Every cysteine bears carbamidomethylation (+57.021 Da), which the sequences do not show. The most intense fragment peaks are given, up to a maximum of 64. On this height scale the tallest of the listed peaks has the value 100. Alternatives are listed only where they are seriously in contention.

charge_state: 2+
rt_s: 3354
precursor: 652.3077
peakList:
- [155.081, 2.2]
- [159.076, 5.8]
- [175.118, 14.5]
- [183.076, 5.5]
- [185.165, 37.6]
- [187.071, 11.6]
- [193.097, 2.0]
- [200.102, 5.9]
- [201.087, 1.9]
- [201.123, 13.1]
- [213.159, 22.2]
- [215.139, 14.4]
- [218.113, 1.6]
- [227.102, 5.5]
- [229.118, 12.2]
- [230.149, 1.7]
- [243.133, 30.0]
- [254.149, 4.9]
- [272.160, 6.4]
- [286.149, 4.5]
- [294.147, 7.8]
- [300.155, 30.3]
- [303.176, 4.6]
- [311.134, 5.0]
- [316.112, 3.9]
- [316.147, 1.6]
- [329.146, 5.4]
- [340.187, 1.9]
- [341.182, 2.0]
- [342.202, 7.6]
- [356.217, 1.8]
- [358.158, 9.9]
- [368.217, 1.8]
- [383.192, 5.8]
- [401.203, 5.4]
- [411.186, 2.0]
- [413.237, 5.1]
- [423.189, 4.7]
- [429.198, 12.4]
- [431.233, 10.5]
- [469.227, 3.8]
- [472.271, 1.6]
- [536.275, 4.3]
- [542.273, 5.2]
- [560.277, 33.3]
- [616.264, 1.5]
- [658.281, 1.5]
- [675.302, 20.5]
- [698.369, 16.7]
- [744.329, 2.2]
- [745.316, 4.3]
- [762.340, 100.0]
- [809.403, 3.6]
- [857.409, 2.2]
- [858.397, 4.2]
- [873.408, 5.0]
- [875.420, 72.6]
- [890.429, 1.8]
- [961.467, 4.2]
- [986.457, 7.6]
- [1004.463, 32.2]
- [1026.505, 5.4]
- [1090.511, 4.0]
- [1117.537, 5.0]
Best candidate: ADLELSDEQQR
Confidence in the match: 0.99
Modified residues: none | Molecular formula: C52H86N16O23 | Precursor error: -3.3 ppm | Cleavages seen: 9 of 10 | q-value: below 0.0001 | Source protein: Peptidyl-dipeptidase, putative (SPO0414, Q5LWC8) | Residues: 122-132 | Measured neutral mass: 1302.601 Da | Order not fixed by the main ion series: A1-D2
Identified fragments:
  175.12 y1
  303.18 y2
  431.23 y3
  560.28 y4
  675.30 y5
  762.34 y6
  875.42 y7
  1004.46 y8
  1117.54 y9
  187.07 b2
  300.16 b3
  429.20 b4
  542.27 b5
  744.33 b7
  286.15 y2-NH3
  658.28 y5-NH3
  329.15 y5-H2O^2+
  745.32 y6-NH3
  857.41 y7-H2O
  858.40 y7-NH3
  986.46 y8-H2O
  411.19 b4-H2O
  159.08 a2
  272.16 a3
  401.20 a4
  201.12 int(LS)
  215.14 int(LE-CO)
  229.12 int(DL)
  243.13 int(LE)
  316.15 int(LSD)
  356.22 int(LEL)
  358.16 int(DLE)
Another precursor seems to contribute: LVEAQPEIEM[Oxidation]K (2+), giving b2 213.16, y2 294.15, b3 342.20, b4 413.24, y3 423.19, y4 536.28, y7 890.43, y8 961.47, y9 1090.51

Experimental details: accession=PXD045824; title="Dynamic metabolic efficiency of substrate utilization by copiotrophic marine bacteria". Species in the dataset: Alteromonas macleodii and Ruegeria pomeroyi DSS-3. Sample details: strain: DSS-3; material: cells; medium: acetate. Digestion of the proteins employed trypsin. Spectra were acquired on Orbitrap Fusion.